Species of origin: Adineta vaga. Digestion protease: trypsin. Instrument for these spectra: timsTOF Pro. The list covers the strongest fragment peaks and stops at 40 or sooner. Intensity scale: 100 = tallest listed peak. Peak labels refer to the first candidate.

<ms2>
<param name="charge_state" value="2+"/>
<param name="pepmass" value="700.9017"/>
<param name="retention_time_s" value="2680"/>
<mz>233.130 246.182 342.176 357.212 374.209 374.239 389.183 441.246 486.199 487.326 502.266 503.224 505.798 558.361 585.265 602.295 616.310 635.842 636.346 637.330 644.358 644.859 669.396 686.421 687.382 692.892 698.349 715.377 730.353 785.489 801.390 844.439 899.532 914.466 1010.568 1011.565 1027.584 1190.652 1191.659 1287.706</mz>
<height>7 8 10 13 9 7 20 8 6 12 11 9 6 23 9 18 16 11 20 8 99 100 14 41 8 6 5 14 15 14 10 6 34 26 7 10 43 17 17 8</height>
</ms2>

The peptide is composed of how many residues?
Length: 12 residues.

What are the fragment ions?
{"246.182": "y2", "374.239": "y3", "487.326": "y4", "558.361": "y5", "686.421": "y6", "785.489": "y7", "899.532": "y8", "1027.584": "y9", "1190.652": "y10", "1287.706": "y11", "644.358": "y11^2+", "374.209": "b3", "502.266": "b4", "616.310": "b5", "715.377": "b6", "914.466": "b8", "357.212": "y3-17", "669.396": "y6-17", "1010.568": "y9-17", "635.842": "y11-17^2+", "698.349": "b6-17", "687.382": "a6", "342.176": "internal QNV", "389.183": "internal PYQ", "441.246": "internal QALQ", "503.224": "internal PYQN", "602.295": "internal PYQNV", "730.353": "internal PYQNVQ", "644.859": "y11^2+ isotope", "1191.659": "y10 isotope"}

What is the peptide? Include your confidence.
* LPYQNVQALQVK: 99%